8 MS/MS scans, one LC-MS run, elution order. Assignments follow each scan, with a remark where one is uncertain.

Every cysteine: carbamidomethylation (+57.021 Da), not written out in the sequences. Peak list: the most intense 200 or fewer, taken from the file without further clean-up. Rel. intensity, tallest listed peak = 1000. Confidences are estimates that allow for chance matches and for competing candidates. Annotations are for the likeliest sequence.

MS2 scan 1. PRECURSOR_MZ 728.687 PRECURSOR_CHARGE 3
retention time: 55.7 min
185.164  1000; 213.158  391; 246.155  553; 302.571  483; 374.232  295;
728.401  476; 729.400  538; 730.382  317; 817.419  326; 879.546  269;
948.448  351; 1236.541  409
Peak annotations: y2+ 246.155, y7+ 730.382, y8+ 817.419, y9+ 948.448, y12+ 1236.541, b2+ 213.158, a2+ 185.164
Sequence: IVEIDQHIGCAMSGLQADAR (fairly high)
Modified residues: only the fixed ones; Matched intensity: 62%; Measured neutral mass: 2183.039 Da; Order not shown by the fragments: I1-V2, E3-I8, G9-A11, G14-D18, A19-R20

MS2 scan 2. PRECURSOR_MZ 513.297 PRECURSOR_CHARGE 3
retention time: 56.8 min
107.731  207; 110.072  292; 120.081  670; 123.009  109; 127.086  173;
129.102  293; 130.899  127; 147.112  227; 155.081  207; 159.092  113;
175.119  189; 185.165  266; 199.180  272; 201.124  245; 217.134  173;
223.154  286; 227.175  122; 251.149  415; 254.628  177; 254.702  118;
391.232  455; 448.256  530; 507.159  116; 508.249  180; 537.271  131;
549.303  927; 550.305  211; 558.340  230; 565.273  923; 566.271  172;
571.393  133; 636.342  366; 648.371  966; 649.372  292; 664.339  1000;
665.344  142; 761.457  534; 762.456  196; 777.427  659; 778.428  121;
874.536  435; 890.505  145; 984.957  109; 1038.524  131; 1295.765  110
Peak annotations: y1+ 147.112, y3+ 391.232, y4+ 448.256, y5+ 549.303, y6+ 648.371, y7+ 761.457, y8+ 874.536, b2+ 251.149, b4+ 508.249, b4++ 254.628, b5+ 565.273, b6+ 664.339, b7+ 777.427, b8+ 890.505, y1-H2O+ 129.102, a2+ 223.154, a6+ 636.342, int. GP-CO 127.086, int. GP 155.081, int. LL-CO 199.180, int. VT 201.124, int. LL 227.175, imm H 110.072, imm F 120.081, y5+ iso1 550.305, y6+ iso1 649.372, b6+ iso1 665.344, y7+ iso1 762.456, b7+ iso1 778.428
Sequence: HLEQGVLLVTGPFK (high)
Modified residues: none; Matched intensity: 82%; Measured neutral mass: 1536.869 Da; Order not shown by the fragments: H1-L2, E3-Q4, P12-F13

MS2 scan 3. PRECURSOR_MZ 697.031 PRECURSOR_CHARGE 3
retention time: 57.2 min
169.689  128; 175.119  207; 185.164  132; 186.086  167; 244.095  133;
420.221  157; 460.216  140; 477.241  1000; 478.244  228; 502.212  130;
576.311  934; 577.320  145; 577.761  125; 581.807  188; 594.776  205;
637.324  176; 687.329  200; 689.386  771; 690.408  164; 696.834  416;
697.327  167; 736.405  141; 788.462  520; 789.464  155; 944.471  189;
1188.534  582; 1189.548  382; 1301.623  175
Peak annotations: y1+ 175.119, y4+ 420.221, y5+ 477.241, y6+ 576.311, y7+ 689.386, y8+ 788.462, b5+ 502.212, b9+ 944.471, b11+ 1188.534, b11++ 594.776, b12+ 1301.623, y5-NH3+ 460.216, y5+ iso1 478.244, y6+ iso1 577.320, y8+ iso1 789.464, b11+ iso1 1189.548
Sequence: DSGLEKSQVDEIVLVGGSTR (fairly high)
Modified residues: none; Matched intensity: 73%; Measured neutral mass: 2088.071 Da; Order not shown by the fragments: D1-E5, K6-V9, D10-E11, G17-T19

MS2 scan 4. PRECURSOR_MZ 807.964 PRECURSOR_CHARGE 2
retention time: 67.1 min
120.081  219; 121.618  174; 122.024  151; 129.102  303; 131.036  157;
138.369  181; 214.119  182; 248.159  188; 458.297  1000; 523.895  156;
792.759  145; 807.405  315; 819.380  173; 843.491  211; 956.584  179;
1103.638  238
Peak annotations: y2+ 248.159, y4+ 458.297, y8+ 843.491, y9+ 956.584, y10+ 1103.638, b2+ 214.119, y1-H2O+ 129.102, imm F 120.081
Sequence: VNGQIFLSGQIPLTK (fairly high)
Modified residues: none; Matched intensity: 63%; Measured neutral mass: 1613.913 Da; Order not shown by the fragments: V1-N2, G3-I5, S8-I11, P12-L13, T14-K15

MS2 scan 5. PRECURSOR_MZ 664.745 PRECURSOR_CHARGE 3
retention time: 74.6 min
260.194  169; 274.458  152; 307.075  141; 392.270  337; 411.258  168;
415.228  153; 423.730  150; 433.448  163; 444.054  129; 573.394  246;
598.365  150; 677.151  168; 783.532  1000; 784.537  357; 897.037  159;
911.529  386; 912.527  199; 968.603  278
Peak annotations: y2+ 260.194, y5+ 573.394, y7+ 783.532, y7++ 392.270, y9+ 968.603, y12++ 598.365, b11+ 911.529, int. PLSL 411.258, y7+ iso1 784.537, b11+ iso1 912.527
Sequence: VKAAVLGASGGIGQPLSLLLK (fairly high)
Modified residues: none; Matched intensity: 73%; Measured neutral mass: 1991.213 Da; Order not shown by the fragments: V1-S9, G13-Q14, P15-L16, S17-L19, L20-K21

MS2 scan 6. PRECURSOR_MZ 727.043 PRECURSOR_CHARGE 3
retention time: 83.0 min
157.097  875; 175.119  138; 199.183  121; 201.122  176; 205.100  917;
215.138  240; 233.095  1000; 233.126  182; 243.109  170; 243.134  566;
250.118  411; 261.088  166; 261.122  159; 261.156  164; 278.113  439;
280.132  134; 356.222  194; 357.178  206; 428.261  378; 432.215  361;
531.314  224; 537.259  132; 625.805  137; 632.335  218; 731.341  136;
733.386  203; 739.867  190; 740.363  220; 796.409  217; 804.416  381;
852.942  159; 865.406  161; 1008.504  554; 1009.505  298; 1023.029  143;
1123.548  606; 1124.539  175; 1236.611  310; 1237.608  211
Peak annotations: y4+ 531.314, y6+ 733.386, y7+ 804.416, y9+ 1008.504, y10+ 1123.548, y11+ 1236.611, y13++ 739.867, y14++ 796.409, y15++ 852.942, b2+ 233.095, y13-NH3++ 731.341, a2+ 205.100, int. LE-CO 215.138, int. NQ 243.109, int. LE 243.134, int. QLD 357.178, y13++ iso1 740.363, y9+ iso1 1009.505, y11+ iso1 1237.608
Sequence: TMLELLNQLDGFASDDRIK (high)
Modified residues: none; Matched intensity: 58%; Measured neutral mass: 2178.107 Da; Order not shown by the fragments: T1-M2, L3-E4, N7-Q8, G11-F12, S14-D15, D16-K19

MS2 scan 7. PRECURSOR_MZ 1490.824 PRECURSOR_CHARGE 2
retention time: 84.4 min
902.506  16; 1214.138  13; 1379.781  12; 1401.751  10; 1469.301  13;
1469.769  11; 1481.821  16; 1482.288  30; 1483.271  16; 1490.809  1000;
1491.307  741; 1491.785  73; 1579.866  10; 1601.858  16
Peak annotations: y8+ 902.506, y13+ 1401.751, y15+ 1601.858, y22++ 1214.138, b12+ 1379.781, b14+ 1579.866, parent-H2O++ 1481.821, parent-NH3++ 1482.288, parent++ 1490.809, parent++ iso1 1491.307
Sequence: IVVLEQELVRAEAESLVAEAQLSNITR (low)
Measured neutral mass: 2979.633 Da

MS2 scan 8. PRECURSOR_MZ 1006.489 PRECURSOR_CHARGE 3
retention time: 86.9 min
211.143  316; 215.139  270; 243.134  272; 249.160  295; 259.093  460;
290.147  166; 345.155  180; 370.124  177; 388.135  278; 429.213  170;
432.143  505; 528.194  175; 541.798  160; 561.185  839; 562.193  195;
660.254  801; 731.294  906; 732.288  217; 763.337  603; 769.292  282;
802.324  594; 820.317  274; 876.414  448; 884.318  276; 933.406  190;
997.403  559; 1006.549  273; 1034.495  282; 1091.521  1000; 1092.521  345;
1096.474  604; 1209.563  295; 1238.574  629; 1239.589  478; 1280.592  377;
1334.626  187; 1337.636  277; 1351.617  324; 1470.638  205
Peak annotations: y2+ 290.147, y6+ 763.337, y7+ 876.414, y9+ 1034.495, y10+ 1091.521, y11+ 1238.574, y12+ 1337.636, b2+ 243.134, b13+ 1470.638, b12-H2O+ 1351.617, a2+ 215.139, int. ALC 345.155, y10+ iso1 1092.521
Sequence: ELLTTYGFEGEETPIVFGSALCAIEDR (fairly high)
Modified residues: only the fixed ones; Matched intensity: 34%; Measured neutral mass: 3016.445 Da; Order not shown by the fragments: E1-L2, L3-T13, P14-I15, S19-A20, C22-E25, D26-R27

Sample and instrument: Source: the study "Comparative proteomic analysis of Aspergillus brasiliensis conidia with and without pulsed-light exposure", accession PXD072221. Biological source: Aspergillus brasiliensis CBS 101740. The sample: strain: CBS 101740; material: conidia; treatment: pulsed light; dose: 1.24 J/cm2. The proteins were cleaved with trypsin. These spectra were measured on Q Exactive HF.